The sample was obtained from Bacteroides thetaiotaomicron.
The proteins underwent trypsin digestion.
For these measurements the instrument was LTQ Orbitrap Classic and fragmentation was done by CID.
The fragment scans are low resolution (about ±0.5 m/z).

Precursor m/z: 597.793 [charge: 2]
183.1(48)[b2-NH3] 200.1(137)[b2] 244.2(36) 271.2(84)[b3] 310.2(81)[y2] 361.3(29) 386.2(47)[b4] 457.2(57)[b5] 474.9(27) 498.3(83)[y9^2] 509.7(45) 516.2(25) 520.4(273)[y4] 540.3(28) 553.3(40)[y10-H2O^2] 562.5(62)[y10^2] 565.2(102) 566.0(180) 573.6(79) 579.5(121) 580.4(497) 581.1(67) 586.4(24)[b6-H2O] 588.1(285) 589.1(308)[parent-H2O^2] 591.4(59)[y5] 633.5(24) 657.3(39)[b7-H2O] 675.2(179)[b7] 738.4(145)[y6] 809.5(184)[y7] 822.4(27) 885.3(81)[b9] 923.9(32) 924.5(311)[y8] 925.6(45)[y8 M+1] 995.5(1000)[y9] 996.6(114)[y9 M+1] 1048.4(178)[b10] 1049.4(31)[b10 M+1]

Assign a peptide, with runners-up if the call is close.
AQADAM[+15.9949]APIYK [firm, 99%]

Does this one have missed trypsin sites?
Missed cleavages: none.

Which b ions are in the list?
b2, b3, b4, b5, b7, b9 and b10.